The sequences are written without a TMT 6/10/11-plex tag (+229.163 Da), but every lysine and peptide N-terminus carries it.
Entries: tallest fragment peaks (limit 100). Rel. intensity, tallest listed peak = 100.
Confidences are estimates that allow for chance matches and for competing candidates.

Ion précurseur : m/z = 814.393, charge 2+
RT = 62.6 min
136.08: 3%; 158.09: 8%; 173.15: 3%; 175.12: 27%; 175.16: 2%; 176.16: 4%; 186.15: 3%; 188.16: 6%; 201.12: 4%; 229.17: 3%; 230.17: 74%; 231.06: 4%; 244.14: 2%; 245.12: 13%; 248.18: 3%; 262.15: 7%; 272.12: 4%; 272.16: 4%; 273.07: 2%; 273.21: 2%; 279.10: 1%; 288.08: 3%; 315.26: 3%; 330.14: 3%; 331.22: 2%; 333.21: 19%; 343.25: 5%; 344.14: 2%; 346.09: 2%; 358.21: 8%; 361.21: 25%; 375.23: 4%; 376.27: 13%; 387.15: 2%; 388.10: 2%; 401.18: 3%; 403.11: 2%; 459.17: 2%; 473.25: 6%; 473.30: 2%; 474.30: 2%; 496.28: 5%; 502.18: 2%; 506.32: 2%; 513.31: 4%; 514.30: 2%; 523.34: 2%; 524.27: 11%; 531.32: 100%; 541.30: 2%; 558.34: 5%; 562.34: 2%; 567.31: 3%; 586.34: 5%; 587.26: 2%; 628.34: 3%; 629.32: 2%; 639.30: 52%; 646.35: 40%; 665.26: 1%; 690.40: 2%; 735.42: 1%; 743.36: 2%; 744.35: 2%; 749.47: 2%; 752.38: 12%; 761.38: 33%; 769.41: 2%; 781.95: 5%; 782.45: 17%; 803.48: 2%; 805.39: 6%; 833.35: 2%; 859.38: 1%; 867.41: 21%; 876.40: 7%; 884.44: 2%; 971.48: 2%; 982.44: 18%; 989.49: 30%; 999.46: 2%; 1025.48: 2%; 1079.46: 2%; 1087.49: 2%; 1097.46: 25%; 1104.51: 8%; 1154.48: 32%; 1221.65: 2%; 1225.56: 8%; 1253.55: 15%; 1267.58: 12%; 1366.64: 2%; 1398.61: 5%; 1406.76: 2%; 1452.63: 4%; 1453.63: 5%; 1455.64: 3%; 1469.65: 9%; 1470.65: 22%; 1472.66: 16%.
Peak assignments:
- 175.12: y1 +R
- 262.15: y2 +S
- 375.23: y3 +I
- 474.30: y4 +V
- 531.32: y5 +G
- 646.35: y6 +D
- 761.38: y7 +D
- 876.40: y8 +D
- 989.49: y9 +L
- 1104.51: y10 +D
- 1267.58: y11 +Y
- 361.21: b1 +M
- 524.27: b2 +Y
- 639.30: b3 +D
- 752.38: b4 +L
- 867.41: b5 +D
- 982.44: b6 +D
- 1097.46: b7 +D
- 1154.48: b8 +G
- 1253.55: b9 +V
- 1366.64: b10 +I
- 158.09: y1-NH3
- 244.14: y2-H2O
- 245.12: y2-NH3
- 358.21: y3-NH3
- 513.31: y5-H2O
- 514.30: y5-NH3
- 628.34: y6-H2O
- 629.32: y6-NH3
- 743.36: y7-H2O
- 744.35: y7-NH3
- 859.38: y8-NH3
- 971.48: y9-H2O
- 1087.49: y10-NH3
- 1079.46: b7-H2O
- 333.21: a1
- 496.28: a2
- 1225.56: a9
- 805.39: prec-H2O^2
- 201.12: internal IS
- 231.06: internal DD
- 272.12: internal DGV
- 279.10: internal YD
- 288.08: internal DDG
- 344.14: internal DLD
- 346.09: internal DDD
- 387.15: internal DDGV
- 403.11: internal DDDG
- 459.17: internal DLDD
- 136.08: immonium Y
- 230.17: cleaved tag
Sequence: MYDLDDDGVISR - very strong
Molecular formula: C66[13C]4H111N16[15N]O25S; Calculated monoisotopic mass: 1626.7762 Da; Bond coverage: 11 of 11; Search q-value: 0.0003; Observed mass: 1626.771 Da

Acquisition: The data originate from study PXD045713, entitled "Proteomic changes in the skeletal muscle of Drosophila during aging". The sample originates from Drosophila melanogaster. The sample: run type: fraction series; strain: w1118; material: thorax (skeletal muscle), male; mixed conditions: age 1 week and 8 weeks; fraction: 4. Digestion enzyme: trypsin. Acquired on Orbitrap Fusion with HCD.